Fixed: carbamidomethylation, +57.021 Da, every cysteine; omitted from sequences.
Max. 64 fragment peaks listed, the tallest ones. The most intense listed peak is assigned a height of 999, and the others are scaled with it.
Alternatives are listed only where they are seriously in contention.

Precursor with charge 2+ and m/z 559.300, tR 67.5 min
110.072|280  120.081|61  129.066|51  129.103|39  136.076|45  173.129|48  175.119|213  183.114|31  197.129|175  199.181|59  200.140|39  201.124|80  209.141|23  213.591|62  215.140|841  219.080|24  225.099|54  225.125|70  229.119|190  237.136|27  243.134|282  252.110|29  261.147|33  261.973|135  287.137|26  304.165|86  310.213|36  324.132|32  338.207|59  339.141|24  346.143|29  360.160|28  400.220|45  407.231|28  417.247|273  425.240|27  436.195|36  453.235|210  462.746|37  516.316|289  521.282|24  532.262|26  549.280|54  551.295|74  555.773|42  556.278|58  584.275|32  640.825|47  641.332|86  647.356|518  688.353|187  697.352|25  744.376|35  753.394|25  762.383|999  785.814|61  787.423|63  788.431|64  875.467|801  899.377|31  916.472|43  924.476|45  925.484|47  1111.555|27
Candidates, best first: {"EIIDMVLER": "99%"}
PTMs: none | Formula: C48H84N12O16S | Matched intensity: 67% | Bonds covered: 7 of 8 | Protein match: Tubulin alpha chain (tuba5, Q6NWI0) | Location: 113-121 | Measured neutral mass: 1116.585 Da
Labelled peaks: y6 = 762.383 | a2 = 215.140 | y7 = 875.467 | y5 = 647.356 | y4 = 516.316 | b2 = 243.134 | y3 = 417.247 | y1 = 175.119 | b4-H2O = 453.235 | int. ID = 229.119 | y2 = 304.165 | int. ID-CO = 201.124 | b2-H2O = 225.125 | b3-H2O = 338.207 | y3-NH3 = 400.220 | y6-H2O = 744.376 | b5-H2O = 584.275 | int. DMV = 346.143 | int. IDM = 360.160 | y2-NH3 = 287.137

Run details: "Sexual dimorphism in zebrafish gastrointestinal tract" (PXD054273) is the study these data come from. Organism(s): Danio rerio. Sample details: material: gastrointestinal tract. Digestion enzyme: trypsin. MS/MS on Q Exactive HF, fragmentation by HCD.